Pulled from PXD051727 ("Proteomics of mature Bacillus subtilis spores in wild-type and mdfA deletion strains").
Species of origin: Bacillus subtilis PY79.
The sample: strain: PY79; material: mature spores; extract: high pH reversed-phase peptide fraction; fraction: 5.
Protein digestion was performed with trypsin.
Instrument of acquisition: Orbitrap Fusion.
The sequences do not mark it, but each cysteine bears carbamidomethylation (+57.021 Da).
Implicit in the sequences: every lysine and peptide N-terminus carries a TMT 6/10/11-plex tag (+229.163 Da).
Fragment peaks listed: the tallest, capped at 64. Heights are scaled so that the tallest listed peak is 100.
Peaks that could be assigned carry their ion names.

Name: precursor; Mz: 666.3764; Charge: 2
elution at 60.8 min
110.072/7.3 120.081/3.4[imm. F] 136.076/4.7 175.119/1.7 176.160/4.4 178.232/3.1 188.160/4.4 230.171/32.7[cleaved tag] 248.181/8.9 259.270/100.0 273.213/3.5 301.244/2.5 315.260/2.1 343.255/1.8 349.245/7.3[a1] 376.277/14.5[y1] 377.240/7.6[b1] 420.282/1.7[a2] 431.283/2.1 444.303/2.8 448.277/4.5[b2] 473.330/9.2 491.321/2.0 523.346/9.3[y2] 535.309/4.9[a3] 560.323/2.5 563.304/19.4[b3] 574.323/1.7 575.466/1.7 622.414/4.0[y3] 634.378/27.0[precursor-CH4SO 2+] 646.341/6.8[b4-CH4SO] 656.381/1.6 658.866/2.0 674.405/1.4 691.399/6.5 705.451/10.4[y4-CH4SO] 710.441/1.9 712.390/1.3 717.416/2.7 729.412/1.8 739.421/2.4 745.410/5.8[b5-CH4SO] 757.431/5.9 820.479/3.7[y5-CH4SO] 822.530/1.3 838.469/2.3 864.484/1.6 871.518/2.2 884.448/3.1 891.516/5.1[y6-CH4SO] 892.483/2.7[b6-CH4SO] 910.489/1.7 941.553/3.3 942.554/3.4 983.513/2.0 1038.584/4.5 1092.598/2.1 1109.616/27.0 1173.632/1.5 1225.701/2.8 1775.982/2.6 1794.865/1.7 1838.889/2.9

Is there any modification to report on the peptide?
Yes, it is modified: oxidation on M4.

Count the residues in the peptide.
7 residues in total.

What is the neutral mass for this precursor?
With 1.00728 as the proton mass, (m/z − 1.00728) × 2 = 1330.738 Da.

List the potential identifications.
FADM[Oxidation]VFK (99%)

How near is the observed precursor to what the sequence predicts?
The expected m/z is 666.3753, making the error +1.6 ppm.